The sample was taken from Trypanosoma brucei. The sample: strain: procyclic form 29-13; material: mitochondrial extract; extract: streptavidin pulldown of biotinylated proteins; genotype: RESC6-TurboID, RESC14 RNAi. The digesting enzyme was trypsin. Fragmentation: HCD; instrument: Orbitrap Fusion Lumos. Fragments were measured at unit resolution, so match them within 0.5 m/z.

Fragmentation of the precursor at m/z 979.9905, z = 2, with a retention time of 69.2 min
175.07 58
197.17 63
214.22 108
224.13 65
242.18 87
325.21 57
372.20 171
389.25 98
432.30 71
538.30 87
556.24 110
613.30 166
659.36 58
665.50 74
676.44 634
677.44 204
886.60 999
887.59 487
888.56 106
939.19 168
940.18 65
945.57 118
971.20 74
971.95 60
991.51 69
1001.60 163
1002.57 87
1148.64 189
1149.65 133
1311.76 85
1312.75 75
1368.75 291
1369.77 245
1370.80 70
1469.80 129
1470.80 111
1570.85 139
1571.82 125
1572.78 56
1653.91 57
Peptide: QLM[Oxidation]TTGYFDPIPFGSLR
Posterior probability: 99%
Chemical formula: C90H135N21O26S
Share of listed intensity explained: 80%
Bonds covered: 11 of 16
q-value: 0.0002
Order not fixed by the main ion series: Q1-L2, P10-I11, P12-F13, G14-L16
Annotation: 175.07 -> y1 | 432.30 -> y4 | 676.44 -> y6 | 886.60 -> y8 | 1001.60 -> y9 | 1148.64 -> y10 | 1311.76 -> y11 | 1368.75 -> y12 | 1469.80 -> y13 | 1570.85 -> y14 | 242.18 -> b2 | 389.25 -> b3 | 659.36 -> y6-NH3 | 224.13 -> b2-H2O | 372.20 -> b3-NH3 | 1653.91 -> b15-H2O | 214.22 -> a2 | 971.20 -> p-H2O(2+) | 677.44 -> y6 M+1 | 887.59 -> y8 M+1 | 1002.57 -> y9 M+1 | 1149.65 -> y10 M+1 | 1312.75 -> y11 M+1 | 1369.77 -> y12 M+1 | 1470.80 -> y13 M+1 | 1571.82 -> y14 M+1